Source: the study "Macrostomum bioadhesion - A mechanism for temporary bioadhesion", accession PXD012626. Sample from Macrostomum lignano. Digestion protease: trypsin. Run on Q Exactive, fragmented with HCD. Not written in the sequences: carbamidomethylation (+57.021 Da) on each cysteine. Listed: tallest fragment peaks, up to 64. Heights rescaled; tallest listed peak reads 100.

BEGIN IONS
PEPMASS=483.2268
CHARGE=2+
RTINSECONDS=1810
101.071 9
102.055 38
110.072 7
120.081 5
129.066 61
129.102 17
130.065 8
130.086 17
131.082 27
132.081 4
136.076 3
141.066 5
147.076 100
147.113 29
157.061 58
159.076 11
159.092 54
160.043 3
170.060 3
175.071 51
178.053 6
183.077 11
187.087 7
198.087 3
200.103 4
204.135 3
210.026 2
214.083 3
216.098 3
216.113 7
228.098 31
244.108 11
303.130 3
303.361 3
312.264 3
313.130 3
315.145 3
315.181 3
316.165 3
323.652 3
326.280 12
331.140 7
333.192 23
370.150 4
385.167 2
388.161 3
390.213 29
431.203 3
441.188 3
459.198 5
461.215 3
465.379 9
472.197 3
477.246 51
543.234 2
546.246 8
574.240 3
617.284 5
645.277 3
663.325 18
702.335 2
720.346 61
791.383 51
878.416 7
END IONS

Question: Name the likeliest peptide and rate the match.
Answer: SSAGWSGWK
Confidence: 0.99

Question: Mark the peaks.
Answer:
internal-AG-CO: 101.071
internal-AG: 129.066
y1-H2O: 129.102
y1-NH3: 130.086
internal-SA-CO: 131.082
internal-SA-H2O: 141.066
a2: 147.076
y1: 147.113
b2-H2O: 157.061
internal-SA: 159.076
Imm-W: 159.092
b2: 175.071
internal-SAG-H2O: 198.087
internal-SAG: 216.098
internal-GW-CO: 216.113
b3-H2O: 228.098
internal-GW: 244.108
b4: 303.130
internal-GWS-H2O: 313.130
internal-AGW: 315.145
y2-H2O: 315.181
y2-NH3: 316.165
y5-NH3 2+: 323.652
internal-GWS: 331.140
y2: 333.192
internal-GWSG: 388.161
y3: 390.213
y4: 477.246
y5: 663.325
y6-H2O: 702.335
y6: 720.346
y7: 791.383
y8: 878.416

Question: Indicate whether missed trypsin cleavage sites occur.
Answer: Missed cleavages: none.

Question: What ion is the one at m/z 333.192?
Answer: m/z 333.192, ion y2, the last 2 residues (WK), charge 1+.

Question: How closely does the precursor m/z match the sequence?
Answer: A theoretical m/z of 483.2274 puts the error at -1.3 ppm.

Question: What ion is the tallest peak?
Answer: m/z 147.076 = a2; the first 2 residues (SS), charge 1+, minus CO.